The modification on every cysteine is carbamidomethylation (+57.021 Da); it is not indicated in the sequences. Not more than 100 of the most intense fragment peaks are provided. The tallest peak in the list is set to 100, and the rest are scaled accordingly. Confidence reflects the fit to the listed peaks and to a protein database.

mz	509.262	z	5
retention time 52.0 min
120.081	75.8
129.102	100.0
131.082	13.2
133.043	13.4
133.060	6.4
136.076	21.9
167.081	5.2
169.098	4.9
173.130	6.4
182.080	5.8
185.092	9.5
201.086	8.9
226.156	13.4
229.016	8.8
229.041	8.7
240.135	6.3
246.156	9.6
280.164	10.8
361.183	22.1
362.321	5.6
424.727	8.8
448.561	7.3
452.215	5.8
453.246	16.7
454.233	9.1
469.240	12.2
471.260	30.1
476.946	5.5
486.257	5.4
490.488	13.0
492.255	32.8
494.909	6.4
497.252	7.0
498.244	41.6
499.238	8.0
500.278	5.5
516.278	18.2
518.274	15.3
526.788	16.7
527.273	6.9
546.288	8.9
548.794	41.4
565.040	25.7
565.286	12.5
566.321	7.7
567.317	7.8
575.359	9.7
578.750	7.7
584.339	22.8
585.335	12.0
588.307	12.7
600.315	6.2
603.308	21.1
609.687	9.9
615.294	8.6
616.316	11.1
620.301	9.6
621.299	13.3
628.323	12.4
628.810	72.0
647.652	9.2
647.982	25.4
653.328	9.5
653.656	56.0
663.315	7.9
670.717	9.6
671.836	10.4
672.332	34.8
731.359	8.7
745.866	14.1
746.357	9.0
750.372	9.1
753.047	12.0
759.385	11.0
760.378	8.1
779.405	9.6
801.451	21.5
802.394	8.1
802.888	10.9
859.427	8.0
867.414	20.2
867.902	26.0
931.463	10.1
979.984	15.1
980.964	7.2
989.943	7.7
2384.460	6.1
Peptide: KSAPSIPKENFSCLTRLDHN(deam)RA, 98%
Theoretical neutral mass: 2541.2758 Da | Matched intensity: 51% | Source protein: Malate dehydrogenase, cytoplasmic (MDH1, P40925) | Order not fixed by the main ion series: K1-S5, T15-D18, R21-A22
Interpreted peaks: 120.081 (F immonium) | 133.043 (C(cam) immonium) | 167.081 (int(PS-H2O)) | 169.098 (int(AP)) | 185.092 (int(PS)) | 226.156 (int(PK)) | 246.156 (y2) | 361.183 (y3) | 448.561 (y11 3+) | 453.246 (b5-H2O) | 454.233 (b5-NH3) | 469.240 (int(PKEN)) | 471.260 (b5) | 492.255 (y8 2+) | 498.244 (y4) | 518.274 (b10-NH3 2+) | 526.788 (b10 2+) | 548.794 (y9 2+) | 566.321 (b6-H2O) | 567.317 (b6-NH3) | 584.339 (b6) | 600.315 (b11 2+) | 620.301 (y10-NH3 2+) | 621.299 (y15 3+) | 628.810 (y10 2+) | 653.656 (y16 3+) | 663.315 (y11-H2O 2+) | 672.332 (y11 2+) | 745.866 (y12 2+) | 802.888 (y13 2+) | 867.414 (y14 2+) | 931.463 (y15 2+) | 979.984 (y16 2+)

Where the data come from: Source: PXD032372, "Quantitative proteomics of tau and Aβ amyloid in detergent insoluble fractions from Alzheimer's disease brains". The sample was taken from Homo sapiens. Sample details: material: frontal cortex; clinical group: Alzheimer's disease. The proteins were cleaved with Lys-N. The instrument was Orbitrap Eclipse, and the fragmentation method was HCD.